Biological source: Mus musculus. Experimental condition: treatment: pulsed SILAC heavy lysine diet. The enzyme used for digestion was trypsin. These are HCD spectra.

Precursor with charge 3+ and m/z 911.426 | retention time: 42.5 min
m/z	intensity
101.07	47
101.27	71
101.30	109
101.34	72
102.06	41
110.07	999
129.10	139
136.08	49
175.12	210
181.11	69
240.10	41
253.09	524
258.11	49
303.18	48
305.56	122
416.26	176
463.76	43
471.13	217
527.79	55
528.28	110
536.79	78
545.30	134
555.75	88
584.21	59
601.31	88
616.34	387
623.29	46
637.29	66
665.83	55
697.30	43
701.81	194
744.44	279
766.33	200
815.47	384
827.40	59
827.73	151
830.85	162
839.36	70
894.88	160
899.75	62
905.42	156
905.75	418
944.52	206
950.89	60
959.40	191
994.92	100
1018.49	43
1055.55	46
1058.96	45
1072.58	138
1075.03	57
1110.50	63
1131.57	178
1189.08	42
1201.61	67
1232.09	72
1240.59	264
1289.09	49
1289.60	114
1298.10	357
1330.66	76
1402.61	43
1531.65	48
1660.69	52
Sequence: HDCDLLREQYEEEQEAKAELQR (0.99)
Modified residues: none; Elemental formula: C113H178N34O43S; Calculated mass: 2731.2508 Da; Cleavages seen: 19 of 21; Measured neutral mass: 2731.256 Da
Peak labels: 101.07: immonium Q; 102.06: immonium E; 110.07: immonium H; 136.08: immonium Y; 175.12: y1; 240.10: internal-EQ-H2O; 253.09: b2; 258.11: internal-EQ; 303.18: y2; 416.26: y3; 463.76: y8-H2O^2; 471.13: b4; 527.79: y9-H2O^2; 528.28: y4-NH3; 536.79: y9^2; 545.30: y4; 555.75: b9^2; 584.21: b5; 601.31: y10^2; 616.34: y5; 637.29: b10^2; 665.83: y11^2; 697.30: b6; 701.81: b11^2; 744.44: y6; 766.33: b12^2; 815.47: y7; 827.40: y20^3; 827.73: y20^3 iso1; 830.85: b13^2; 894.88: b14^2; 905.42: p-H2O^3; 905.75: p-NH3^3; 944.52: y8; 950.89: b15-NH3^2; 959.40: b15^2; 994.92: b16^2; 1018.49: y16^2; 1055.55: y9-NH3; 1058.96: b17^2; 1072.58: y9; 1075.03: y17^2; 1110.50: b9; 1131.57: y18^2; 1189.08: y19^2; 1201.61: y10; 1232.09: y20-NH3^2; 1240.59: y20^2; 1289.09: y21-H2O^2; 1289.60: y21-NH3^2; 1298.10: y21^2; 1330.66: y11; 1402.61: b11; 1531.65: b12; 1660.69: b13